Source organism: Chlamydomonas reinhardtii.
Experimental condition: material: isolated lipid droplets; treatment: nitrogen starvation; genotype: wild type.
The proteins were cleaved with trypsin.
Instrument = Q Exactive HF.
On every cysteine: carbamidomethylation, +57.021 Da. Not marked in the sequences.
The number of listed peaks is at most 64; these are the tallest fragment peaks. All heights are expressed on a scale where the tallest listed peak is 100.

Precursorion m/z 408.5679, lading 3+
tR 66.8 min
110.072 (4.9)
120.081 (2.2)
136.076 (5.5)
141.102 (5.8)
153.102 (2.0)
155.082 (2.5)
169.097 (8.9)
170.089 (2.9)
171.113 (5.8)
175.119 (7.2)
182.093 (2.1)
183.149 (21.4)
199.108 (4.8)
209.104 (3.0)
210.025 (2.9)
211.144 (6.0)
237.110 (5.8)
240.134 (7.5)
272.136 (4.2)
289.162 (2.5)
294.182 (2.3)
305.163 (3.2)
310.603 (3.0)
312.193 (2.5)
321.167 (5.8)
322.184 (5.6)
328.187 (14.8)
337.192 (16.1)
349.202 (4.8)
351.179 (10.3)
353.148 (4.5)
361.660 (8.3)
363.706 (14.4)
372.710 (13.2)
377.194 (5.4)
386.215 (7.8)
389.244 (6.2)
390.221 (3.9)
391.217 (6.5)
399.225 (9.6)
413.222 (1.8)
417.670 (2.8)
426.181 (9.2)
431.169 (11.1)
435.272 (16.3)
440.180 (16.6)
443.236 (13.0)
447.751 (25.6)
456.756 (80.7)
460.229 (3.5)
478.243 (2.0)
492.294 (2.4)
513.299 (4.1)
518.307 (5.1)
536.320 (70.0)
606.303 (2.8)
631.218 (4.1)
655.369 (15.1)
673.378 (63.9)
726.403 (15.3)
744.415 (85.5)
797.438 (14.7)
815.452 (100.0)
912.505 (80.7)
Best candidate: TPLPAAHTLFR
Assignment confidence: 99%
Lower-ranked matches: nothing close
Modified residues: none
Monoisotopic mass: 1222.6822 Da
Error: -0.3 ppm
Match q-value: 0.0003
From protein: Glycosyltransferase subfamily 4-like N-terminal domain-containing protein (CHLRE_12g516550v5, A0A2K3D3T2)
Position in protein: 109-119
Species: Chlamydomonas reinhardtii
Order taken from the database: T1-P2
Fragment ions:
110.07,imm(H)
120.08,imm(F)
141.10,internal PA-CO
169.10,internal PA
171.11,a2
175.12,y1
183.15,internal PL-CO
199.11,b2
209.10,internal AH
211.14,internal PL
240.13,internal PAA
294.18,b3-H2O
305.16,y2-NH3
312.19,b3
322.18,y2
328.19,y5-H2O++
337.19,y5++
363.71,y6-H2O++
372.71,y6++
377.19,internal PAAH
386.22,b8-H2O++
399.23,y7-H2O++
435.27,y3
447.75,y8-H2O++
456.76,y8++
478.24,internal PAAHT
513.30,y9++
518.31,y4-H2O
536.32,y4
655.37,y5-H2O
673.38,y5
726.40,y6-H2O
744.42,y6
797.44,y7-H2O
815.45,y7
912.51,y8